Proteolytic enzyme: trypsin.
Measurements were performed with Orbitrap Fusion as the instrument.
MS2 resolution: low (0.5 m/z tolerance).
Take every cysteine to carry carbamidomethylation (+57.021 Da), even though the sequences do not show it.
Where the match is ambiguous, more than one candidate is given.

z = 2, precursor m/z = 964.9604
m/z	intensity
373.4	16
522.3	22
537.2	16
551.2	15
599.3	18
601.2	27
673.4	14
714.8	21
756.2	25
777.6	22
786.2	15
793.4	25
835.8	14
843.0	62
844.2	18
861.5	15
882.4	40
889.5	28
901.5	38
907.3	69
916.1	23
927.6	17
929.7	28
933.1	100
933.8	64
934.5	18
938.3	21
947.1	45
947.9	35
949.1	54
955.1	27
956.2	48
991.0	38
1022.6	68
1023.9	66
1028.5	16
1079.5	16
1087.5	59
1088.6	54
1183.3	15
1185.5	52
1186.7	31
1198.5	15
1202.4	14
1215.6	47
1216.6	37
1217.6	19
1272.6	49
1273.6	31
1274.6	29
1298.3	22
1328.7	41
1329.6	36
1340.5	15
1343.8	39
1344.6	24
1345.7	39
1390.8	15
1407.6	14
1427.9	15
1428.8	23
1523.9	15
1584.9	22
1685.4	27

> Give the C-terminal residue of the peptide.
Residue: lysine (K).

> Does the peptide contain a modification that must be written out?
None.

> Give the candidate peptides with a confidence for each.
ILETEASYDNTGIDYPK
Confidence: 0.99

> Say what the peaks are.
907.3: y8 | 1022.6: y9 | 1185.5: y10 | 1272.6: y11 | 956.2: p-H2O^2 | 1343.8: y12 | 1273.6: y11 iso1 | 889.5: b8-H2O or y8-H2O | 793.4: y7 | 1344.6: y12 iso1 | 522.3: y4 | 1390.8: b13-NH3 | 1407.6: b13

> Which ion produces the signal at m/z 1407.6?
The peak at m/z 1407.6 is the ion b13, which here means the first 13 residues (ILETEASYDNTGI), charge 1+.

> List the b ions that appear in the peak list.
b13.

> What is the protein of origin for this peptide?
Uncharacterized protein (KP509_34G055000, A0A8T2QK62), residues 556 to 572.